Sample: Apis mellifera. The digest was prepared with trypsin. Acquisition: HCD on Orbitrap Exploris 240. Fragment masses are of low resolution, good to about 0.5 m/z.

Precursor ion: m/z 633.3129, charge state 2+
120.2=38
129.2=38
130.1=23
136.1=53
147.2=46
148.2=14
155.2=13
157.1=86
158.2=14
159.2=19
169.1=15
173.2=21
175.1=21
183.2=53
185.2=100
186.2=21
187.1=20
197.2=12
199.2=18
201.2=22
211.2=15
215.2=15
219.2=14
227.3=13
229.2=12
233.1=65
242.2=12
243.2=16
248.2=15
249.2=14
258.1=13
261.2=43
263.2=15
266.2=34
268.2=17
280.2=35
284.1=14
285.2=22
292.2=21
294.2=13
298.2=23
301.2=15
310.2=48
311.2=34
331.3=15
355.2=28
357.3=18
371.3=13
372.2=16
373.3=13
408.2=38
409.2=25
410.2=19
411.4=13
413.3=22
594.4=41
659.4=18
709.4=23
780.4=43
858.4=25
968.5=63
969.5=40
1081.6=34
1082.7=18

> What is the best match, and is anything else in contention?
1. SPLGMADGQVYK (very strong)

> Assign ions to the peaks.
185.2 b2; 157.1 a2; 968.5 y9; 136.1 Y immonium; 310.2 y2; 147.2 y1; 780.4 y7; 594.4 y5; 969.5 y9 isotope; 129.2 y1-H2O; 280.2 b3-H2O; 1081.6 y10; 355.2 b4; 409.2 y3; 709.4 y6; 298.2 b3; 292.2 y2-H2O; 1082.7 y10 isotope

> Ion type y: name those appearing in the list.
y1, y2, y3, y5, y6, y7, y9 and y10.

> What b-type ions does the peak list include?
b2, b3 and b4.